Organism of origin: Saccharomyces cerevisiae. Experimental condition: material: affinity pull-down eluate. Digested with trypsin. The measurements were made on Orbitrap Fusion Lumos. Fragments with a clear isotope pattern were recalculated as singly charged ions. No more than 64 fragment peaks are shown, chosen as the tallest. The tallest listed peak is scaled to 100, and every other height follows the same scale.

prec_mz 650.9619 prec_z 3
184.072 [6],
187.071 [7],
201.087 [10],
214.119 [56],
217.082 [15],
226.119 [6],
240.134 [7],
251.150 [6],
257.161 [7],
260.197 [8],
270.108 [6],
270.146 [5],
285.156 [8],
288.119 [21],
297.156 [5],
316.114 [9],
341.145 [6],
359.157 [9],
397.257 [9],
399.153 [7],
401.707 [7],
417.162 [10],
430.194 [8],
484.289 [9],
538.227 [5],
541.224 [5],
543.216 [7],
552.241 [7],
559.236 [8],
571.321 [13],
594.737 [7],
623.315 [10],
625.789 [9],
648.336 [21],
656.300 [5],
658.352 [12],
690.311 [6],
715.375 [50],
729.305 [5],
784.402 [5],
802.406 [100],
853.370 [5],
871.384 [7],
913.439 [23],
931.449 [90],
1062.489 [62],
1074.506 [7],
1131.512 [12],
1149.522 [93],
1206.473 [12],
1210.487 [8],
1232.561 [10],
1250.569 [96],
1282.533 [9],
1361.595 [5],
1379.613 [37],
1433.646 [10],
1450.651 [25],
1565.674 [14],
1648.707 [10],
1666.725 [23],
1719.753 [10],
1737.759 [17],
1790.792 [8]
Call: AAAATDAETSMESGSSSHLK
Confidence: 99%
Theoretical neutral mass: 1949.8636 Da
Mass error: +0.1 ppm
Bond coverage: 16 of 19
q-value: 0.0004
From protein: Divalent cation/proton antiporter GDT1 (GDT1, P38301)
Location: 21-40
Protein's organism: Saccharomyces cerevisiae
Neutral mass: 1949.864 Da
Ion assignments:
184.072 [6] = ?,
187.071 [7] = internal DA,
201.087 [10] = internal AE,
214.119 [56] = b3,
217.082 [15] = internal TD,
226.119 [6] = ?,
240.134 [7] = ?,
251.150 [6] = internal HL,
257.161 [7] = a4,
260.197 [8] = y2,
270.108 [6] = internal ATD-H2O,
270.146 [5] = ?,
285.156 [8] = b4,
288.119 [21] = internal ATD,
297.156 [5] = ?,
316.114 [9] = internal DAE,
341.145 [6] = ?,
359.157 [9] = internal AATD,
397.257 [9] = y3,
399.153 [7] = ?,
401.707 [7] = y8++,
417.162 [10] = internal TDAE,
430.194 [8] = ?,
484.289 [9] = y4,
538.227 [5] = ?,
541.224 [5] = ?,
543.216 [7] = ?,
552.241 [7] = ?,
559.236 [8] = ?,
571.321 [13] = y5,
594.737 [7] = ?,
623.315 [10] = ?,
625.789 [9] = y12++,
648.336 [21] = ?,
656.300 [5] = ?,
658.352 [12] = y6,
690.311 [6] = y13++,
715.375 [50] = y7,
729.305 [5] = ?,
784.402 [5] = y8-H2O,
802.406 [100] = y8,
853.370 [5] = ?,
871.384 [7] = b10-H2O,
913.439 [23] = y9-H2O,
931.449 [90] = y9,
1062.489 [62] = y10,
1074.506 [7] = ?,
1131.512 [12] = y11-H2O,
1149.522 [93] = y11,
1206.473 [12] = ?,
1210.487 [8] = ?,
1232.561 [10] = y12-H2O,
1250.569 [96] = y12,
1282.533 [9] = ?,
1361.595 [5] = y13-H2O,
1379.613 [37] = y13,
1433.646 [10] = ?,
1450.651 [25] = y14,
1565.674 [14] = y15,
1648.707 [10] = y16-H2O,
1666.725 [23] = y16,
1719.753 [10] = y17-H2O,
1737.759 [17] = y17,
1790.792 [8] = y18-H2O